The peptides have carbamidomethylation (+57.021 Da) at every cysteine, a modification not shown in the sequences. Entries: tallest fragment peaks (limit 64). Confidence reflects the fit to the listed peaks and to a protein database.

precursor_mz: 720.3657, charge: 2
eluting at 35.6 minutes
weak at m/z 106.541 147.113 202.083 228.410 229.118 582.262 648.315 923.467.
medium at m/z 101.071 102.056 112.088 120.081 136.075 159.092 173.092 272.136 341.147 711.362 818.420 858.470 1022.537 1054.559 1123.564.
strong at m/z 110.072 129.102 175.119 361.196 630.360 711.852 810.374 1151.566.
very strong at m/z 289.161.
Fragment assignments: 175.119 = y1 | 289.161 = y2 | 630.360 = y5 | 858.470 = y7 | 582.262 = b6 | 810.374 = b8 | 923.467 = b9 | 1022.537 = b10 | 1151.566 = b11 | 272.136 = y2-17 | 1054.559 = y9-17 | 711.362 = precursor-18^2 | 711.852 = precursor-17^2 | 229.118 = int. LD | 102.056 = imm E | 112.088 = imm R-17
Matches:
#1 DN[Ammonia-loss]GVGRLDLVENR, 70%
Observed mass: 1438.717 Da

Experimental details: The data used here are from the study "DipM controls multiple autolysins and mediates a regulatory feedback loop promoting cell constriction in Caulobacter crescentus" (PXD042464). Source species: Caulobacter vibrioides. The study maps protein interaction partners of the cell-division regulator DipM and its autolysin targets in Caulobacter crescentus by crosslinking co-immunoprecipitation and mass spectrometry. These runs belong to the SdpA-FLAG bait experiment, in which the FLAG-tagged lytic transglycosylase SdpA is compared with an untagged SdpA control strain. Conditions of this sample: strain: NA1000 derivative; material: cells; extract: anti-FLAG co-immunoprecipitation after formaldehyde crosslinking. Protease used: trypsin. Fragmentation: HCD; instrument: Q Exactive Plus.